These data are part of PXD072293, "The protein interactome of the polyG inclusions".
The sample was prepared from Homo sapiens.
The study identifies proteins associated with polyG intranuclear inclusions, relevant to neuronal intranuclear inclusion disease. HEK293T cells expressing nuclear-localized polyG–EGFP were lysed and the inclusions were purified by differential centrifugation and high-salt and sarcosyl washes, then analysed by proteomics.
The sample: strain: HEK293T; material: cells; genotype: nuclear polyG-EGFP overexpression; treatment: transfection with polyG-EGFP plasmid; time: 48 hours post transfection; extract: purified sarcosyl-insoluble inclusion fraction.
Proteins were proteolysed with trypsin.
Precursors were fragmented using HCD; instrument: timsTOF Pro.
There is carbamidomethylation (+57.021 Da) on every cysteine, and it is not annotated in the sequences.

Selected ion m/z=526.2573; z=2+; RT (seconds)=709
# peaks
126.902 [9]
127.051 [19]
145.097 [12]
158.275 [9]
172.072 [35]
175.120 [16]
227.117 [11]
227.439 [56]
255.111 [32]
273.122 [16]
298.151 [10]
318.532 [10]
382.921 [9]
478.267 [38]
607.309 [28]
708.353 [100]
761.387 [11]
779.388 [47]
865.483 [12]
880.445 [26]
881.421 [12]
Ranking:
1) GNTATETTTR 99%
Elemental formula: C40H70N14O19 | Precursor error: +5.6 ppm | Protein: Smoothelin (SMTN, P53814) | Protein positions: 643-652 | Protein's organism: Homo sapiens
Interpreted peaks:
172.072  b2
175.120  y1
255.111  b3-H2O
273.122  b3
478.267  y4
607.309  y5
708.353  y6
761.387  y7-H2O
779.388  y7
880.445  y8